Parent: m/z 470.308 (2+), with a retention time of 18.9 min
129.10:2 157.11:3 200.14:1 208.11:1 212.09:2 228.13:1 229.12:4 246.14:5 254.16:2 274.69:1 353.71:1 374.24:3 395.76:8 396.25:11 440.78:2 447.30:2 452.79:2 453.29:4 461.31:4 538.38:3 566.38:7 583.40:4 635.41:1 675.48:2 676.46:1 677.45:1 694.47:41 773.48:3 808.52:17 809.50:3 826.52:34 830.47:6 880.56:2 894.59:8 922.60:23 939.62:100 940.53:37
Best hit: RPAKLKNL
Est. probability: 0.99
Molecular formula: C42H78N14O10 | Calculated mass: 938.6025 Da | Explained intensity: 31% | Bonds covered: 5 of 7 | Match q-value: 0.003 | Source protein: 2'-5'-oligoadenylate synthase 3 (OAS3, Q9Y6K5) | Residues: 195-202 | Species: Homo sapiens | Precursor neutral mass: 938.601 Da
Explained peaks: 228.13: y_2-H2O | 229.12: y_2-NH3 | 246.14: y_2 | 254.16: b_2 | 274.69: b_5-H2O^2+ | 374.24: y_3 | 395.76: b_7-H2O^2+ | 396.25: b_7-NH3^2+ | 453.29: b_4 | 461.31: precursor-H2O^2+ | 566.38: b_5 | 676.46: b_6-H2O | 677.45: b_6-NH3 | 694.47: b_6 | 808.52: b_7

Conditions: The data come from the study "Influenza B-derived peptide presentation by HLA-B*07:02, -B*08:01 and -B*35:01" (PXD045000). Organism: Homo sapiens. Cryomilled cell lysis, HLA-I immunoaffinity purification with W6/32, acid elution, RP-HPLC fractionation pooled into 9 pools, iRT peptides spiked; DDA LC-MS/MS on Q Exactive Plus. Recorded for this sample: strain: C1R.B*07:02; material: B-lymphoblastoid cells; genotype: transfected with HLA-B*07:02; treatment: uninfected; extract: HLA class I peptides immunopurified with W6/32 antibody; fraction: pool 9. No digest: the peptides were measured without adding a protease.